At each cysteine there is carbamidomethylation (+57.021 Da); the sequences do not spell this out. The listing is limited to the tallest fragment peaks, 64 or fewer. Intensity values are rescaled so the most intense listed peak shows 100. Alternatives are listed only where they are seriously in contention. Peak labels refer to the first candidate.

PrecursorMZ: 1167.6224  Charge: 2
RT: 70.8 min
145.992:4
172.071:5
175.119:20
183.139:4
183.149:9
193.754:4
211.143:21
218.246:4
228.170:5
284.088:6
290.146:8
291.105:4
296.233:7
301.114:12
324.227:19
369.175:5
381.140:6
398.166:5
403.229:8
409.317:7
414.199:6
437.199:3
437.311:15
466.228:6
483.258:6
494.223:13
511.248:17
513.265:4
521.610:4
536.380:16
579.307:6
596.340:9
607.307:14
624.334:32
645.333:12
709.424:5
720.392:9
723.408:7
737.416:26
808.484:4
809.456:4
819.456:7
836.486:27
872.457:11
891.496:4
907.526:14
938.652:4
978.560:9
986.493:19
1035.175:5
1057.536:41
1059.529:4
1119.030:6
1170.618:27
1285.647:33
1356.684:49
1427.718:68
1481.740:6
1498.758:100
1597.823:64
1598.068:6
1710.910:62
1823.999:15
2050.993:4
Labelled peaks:
175.119 → y1+
290.146 → y2+
403.229 → y3+
645.333 → y5+
872.457 → y7+
986.493 → y8+
1057.536 → y9+
1170.618 → y10+
1285.647 → y11+
1356.684 → y12+
1427.718 → y13+
1498.758 → y14+
1597.823 → y15+
1710.910 → y16+
1823.999 → y17+
172.071 → b2+
301.114 → b3+
398.166 → b4+
511.248 → b5+
624.334 → b6+
737.416 → b7+
836.486 → b8+
907.526 → b9+
978.560 → b10+
1481.740 → y14-NH3+
284.088 → b3-NH3+
381.140 → b4-NH3+
494.223 → b5-NH3+
607.307 → b6-NH3+
720.392 → b7-NH3+
819.456 → b8-NH3+
483.258 → a5+
596.340 → a6+
709.424 → a7+
183.149 → internal PL-CO
211.143 → internal PL
324.227 → internal PLI
414.199 → internal DIAN
437.311 → internal PLIL
536.380 → internal PLILV
Peptide matches:
1. GNEPLILVAAADIANNLNQLDR (98%)
PTMs: none; Precursor error: -1.6 ppm; Cleavages seen: 18 of 21

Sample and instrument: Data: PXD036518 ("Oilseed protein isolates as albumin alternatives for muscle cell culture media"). Experimental condition: organism: Brassica napus; material: rapeseed protein isolate; extract: alkaline extraction, acid precipitation, soluble at pH 7.2, ultrafiltration 3 kDa. For digestion, trypsin was used. Fragment spectra were generated by HCD and measured on Orbitrap Exploris 480.